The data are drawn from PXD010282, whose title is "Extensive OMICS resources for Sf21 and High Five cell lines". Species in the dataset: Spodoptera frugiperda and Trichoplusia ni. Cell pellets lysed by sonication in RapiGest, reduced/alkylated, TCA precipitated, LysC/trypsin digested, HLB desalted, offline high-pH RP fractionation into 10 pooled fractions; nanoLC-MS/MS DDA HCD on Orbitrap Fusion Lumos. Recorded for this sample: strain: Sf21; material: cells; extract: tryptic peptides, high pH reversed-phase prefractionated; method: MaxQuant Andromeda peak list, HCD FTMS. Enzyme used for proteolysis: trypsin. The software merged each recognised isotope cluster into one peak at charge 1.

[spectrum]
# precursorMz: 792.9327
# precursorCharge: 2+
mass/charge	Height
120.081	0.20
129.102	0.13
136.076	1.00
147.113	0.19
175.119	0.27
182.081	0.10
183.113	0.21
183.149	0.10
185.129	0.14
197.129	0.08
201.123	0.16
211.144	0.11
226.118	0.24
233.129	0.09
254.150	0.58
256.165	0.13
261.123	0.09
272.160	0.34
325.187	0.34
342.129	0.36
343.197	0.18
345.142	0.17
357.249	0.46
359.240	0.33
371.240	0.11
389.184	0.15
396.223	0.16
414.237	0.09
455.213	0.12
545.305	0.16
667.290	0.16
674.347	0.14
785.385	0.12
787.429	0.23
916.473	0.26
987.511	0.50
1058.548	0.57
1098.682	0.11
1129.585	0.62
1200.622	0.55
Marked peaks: 175.119 -> y1 | 359.240 -> y3 | 545.305 -> y5 | 674.347 -> y6 | 787.429 -> y7 | 916.473 -> y8 | 987.511 -> y9 | 1058.548 -> y10 | 1129.585 -> y11 | 1200.622 -> y12 | 201.123 -> b2 | 272.160 -> b3 | 183.113 -> b2-H2O | 254.150 -> b3-H2O | 185.129 -> AL internal | 256.165 -> ALA internal | 343.197 -> SALA internal
Top candidate: LSALAAAAELEADALR [secure]
Elemental formula: C68H117N19O24 | Monoisotopic mass: 1583.8519 Da | Explained intensity: 53% | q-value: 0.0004 | Residues whose order the peaks leave open: L1-S2, A12-D13, A14-L15